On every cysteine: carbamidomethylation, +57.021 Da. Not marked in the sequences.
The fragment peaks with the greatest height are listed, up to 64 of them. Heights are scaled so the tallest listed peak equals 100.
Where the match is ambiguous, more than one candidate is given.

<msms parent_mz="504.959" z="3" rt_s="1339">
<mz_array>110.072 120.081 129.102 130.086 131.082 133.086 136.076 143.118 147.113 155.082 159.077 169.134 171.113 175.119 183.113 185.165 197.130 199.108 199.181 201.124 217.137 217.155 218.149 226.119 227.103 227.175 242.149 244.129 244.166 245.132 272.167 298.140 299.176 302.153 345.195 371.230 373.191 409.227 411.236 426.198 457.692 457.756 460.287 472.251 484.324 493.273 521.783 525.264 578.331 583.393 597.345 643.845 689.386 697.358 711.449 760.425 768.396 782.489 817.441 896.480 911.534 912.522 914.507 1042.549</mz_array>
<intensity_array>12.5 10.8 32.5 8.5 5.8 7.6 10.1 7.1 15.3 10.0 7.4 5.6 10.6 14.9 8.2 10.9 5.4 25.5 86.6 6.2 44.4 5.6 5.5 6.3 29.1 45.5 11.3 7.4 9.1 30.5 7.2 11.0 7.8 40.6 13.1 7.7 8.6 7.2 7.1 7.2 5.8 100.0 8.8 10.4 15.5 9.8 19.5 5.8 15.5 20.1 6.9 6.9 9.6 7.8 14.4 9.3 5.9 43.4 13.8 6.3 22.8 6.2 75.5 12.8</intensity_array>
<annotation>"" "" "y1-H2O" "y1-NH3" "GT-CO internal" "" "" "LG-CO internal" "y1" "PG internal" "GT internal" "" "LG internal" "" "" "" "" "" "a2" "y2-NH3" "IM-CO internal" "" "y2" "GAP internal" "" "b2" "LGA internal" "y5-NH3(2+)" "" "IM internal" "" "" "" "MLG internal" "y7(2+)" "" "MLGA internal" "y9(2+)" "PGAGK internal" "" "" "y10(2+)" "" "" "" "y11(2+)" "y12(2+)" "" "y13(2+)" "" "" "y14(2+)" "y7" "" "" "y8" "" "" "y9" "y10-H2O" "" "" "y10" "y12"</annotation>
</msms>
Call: IIMLGAPGAGKGTQAK
Match probability: 99%
Calculated mass: 1511.8494 Da | Matched intensity: 65% | Protein match: Adenylate kinase (adk, B0MGV8) | Location: 3-18 | Species: Anaerostipes caccae | Order taken from the database: G10-Q14

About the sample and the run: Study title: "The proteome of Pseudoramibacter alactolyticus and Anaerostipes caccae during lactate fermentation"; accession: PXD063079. Species listed for the study: Anaerostipes caccae and Pseudoramibacter alactolyticus. Experimental condition: material: cells; time: mid-exponential phase. The enzyme used for digestion was trypsin. Mass spectrometer Q Exactive, fragmentation HCD.